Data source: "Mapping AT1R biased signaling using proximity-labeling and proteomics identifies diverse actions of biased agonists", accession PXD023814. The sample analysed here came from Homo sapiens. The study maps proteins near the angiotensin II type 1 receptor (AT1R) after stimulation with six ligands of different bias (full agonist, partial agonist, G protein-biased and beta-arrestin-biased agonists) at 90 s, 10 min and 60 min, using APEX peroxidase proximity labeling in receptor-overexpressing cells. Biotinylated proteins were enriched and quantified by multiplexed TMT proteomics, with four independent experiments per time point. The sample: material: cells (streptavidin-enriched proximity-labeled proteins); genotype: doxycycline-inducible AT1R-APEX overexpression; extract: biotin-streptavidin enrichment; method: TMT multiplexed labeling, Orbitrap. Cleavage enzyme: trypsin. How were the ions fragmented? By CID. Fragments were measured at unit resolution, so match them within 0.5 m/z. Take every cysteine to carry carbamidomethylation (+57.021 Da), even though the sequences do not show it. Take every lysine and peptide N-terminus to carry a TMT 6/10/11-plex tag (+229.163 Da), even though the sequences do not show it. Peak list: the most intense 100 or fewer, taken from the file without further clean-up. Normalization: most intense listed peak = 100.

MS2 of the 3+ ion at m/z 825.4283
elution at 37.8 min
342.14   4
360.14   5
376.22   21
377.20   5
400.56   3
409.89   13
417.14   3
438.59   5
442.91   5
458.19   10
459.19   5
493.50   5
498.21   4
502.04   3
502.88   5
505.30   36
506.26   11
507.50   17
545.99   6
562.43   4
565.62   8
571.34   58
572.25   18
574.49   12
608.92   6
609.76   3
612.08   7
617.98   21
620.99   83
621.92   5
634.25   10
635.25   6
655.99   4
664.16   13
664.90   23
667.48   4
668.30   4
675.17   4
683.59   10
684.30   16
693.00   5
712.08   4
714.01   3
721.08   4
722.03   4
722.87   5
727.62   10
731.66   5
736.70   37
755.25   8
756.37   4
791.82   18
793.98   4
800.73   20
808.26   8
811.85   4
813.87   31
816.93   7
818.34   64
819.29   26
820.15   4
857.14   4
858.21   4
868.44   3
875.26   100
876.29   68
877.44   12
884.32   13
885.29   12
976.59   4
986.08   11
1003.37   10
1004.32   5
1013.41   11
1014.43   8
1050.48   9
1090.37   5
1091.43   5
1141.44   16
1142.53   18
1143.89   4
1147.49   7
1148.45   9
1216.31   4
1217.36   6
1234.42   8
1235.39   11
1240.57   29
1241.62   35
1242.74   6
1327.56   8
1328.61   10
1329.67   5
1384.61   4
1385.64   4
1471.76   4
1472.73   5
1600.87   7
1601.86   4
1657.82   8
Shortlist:
* VELPSEEQVSGSQGPSEEK [99%]
Molecular formula: C99[13C]8H174N24[15N]2O40; Monoisotopic mass: 2473.2590 Da; Share of listed intensity explained: 62%; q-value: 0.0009; Protein match: A-kinase anchor protein 12 (AKAP12, Q02952); Residues: 377-395; Order not fixed by the main ion series: V1-E2, P4-S5, P15-S16
Peak annotations:
* 875.26 = y6
* 620.99 = b9^2+
* 876.29 = y6 iso1
* 818.34 = y5
* 571.34 = b3
* 736.70 = b12^2+
* 505.30 = y2
* 1240.57 = b9
* 819.29 = y5 iso1
* 376.22 = y1
* 617.98 = y10^2+
* 800.73 = b13^2+
* 572.25 = b3 iso1
* 1141.44 = b8
* 664.16 = b10^2+
* 884.32 = b6
* 409.89 = y5^2+
* 574.49 = y9^2+
* 506.26 = y2 iso1
* 1013.41 = b7
* 1003.37 = y7
* 634.25 = y3
* 458.19 = b2
* 1050.48 = b18^2+
* 1234.42 = y10
* 755.25 = b5
* 1327.56 = b10
* 1014.43 = b7 iso1
* 1147.49 = y9
* 377.20 = y1 iso1
* 1004.32 = y7 iso1
* 693.00 = b11^2+
* 1090.37 = y8
* 667.48 = y11^2+
* 1384.61 = b11
* 756.37 = b5 iso1
* 1471.76 = b12